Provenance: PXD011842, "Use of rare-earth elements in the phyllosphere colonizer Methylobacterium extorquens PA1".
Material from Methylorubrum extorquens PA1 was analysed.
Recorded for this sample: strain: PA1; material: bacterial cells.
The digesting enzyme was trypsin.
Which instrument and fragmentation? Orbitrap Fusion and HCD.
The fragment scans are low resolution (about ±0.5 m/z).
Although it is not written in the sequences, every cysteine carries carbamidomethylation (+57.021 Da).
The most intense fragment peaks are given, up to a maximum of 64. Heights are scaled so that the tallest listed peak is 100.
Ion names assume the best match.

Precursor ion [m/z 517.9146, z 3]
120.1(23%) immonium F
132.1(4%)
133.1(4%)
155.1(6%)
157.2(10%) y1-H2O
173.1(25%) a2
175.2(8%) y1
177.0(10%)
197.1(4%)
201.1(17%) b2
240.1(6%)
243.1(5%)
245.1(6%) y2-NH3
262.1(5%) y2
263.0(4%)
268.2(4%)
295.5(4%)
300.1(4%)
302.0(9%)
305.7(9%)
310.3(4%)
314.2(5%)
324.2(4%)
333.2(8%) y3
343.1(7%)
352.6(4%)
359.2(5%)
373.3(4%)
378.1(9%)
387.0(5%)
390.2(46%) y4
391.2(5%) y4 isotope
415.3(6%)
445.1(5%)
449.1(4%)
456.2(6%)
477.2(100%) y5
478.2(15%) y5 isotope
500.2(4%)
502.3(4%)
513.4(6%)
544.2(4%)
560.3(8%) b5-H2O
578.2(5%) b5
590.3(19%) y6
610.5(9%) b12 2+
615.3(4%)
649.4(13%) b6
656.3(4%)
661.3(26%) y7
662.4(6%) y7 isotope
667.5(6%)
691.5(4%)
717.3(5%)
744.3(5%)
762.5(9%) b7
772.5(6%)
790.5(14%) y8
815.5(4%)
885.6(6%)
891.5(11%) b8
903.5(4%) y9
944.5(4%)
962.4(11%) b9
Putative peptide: AEFDDALEALSGASR [99%]
Mods: none
Chemical formula: C65H102N18O26
Calculated mass: 1550.7213 Da
Precursor error: +0.5 ppm
Backbone bonds with an ion: 11 of 14
Protein match: Phosphoenolpyruvate carboxylase (ppc, A0A1S1P929)
Taxon: Methylorubrum extorquens
Measured neutral mass: 1550.722 Da